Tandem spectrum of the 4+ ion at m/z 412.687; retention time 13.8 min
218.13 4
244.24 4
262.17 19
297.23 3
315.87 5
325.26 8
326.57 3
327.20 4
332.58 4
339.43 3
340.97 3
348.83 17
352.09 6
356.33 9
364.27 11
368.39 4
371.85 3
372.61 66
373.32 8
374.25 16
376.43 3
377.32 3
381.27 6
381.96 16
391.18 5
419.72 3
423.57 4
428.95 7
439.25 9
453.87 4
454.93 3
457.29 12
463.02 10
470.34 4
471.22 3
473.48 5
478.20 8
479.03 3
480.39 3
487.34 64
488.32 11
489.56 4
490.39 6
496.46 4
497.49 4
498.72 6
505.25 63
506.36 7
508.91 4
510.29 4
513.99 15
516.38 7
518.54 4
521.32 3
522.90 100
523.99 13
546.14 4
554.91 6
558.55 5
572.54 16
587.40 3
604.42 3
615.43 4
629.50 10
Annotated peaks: y2 = 262.17, b3 = 364.27, y3-NH3 = 374.25, b10+++ = 381.96, y3 = 391.18, b12+++ = 463.02, b8++ = 487.34, y4 = 505.25, y4 iso1 = 506.36, b9-H2O++ = 513.99, b9++ = 522.90, b10++ = 572.54, b11++ = 629.50
Assignment: [Gln->pyro-Glu]-QDHC[Carbamidomethyl]KPSHAVNESR
P(correct): 99%
Other contenders: none
PTMs: cyclisation to pyroglutamate on the N-terminus and carbamidomethylation on C4
Molecular formula: C66H102N24O24S
Theoretical neutral mass: 1646.7220 Da
Backbone bonds with an ion: 6 of 13
Protein: N-terminal EF-hand calcium-binding protein 2 (Necab2, Q91ZP9)
Protein positions: 203-216
Taxon: Mus musculus
Observed mass: 1646.719 Da

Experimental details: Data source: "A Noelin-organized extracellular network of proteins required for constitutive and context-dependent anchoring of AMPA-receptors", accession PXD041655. The study covers Mus musculus and Rattus norvegicus. The peptides result from digestion with trypsin. The data were collected using CID fragmentation. Fragment tolerance: 0.5 m/z.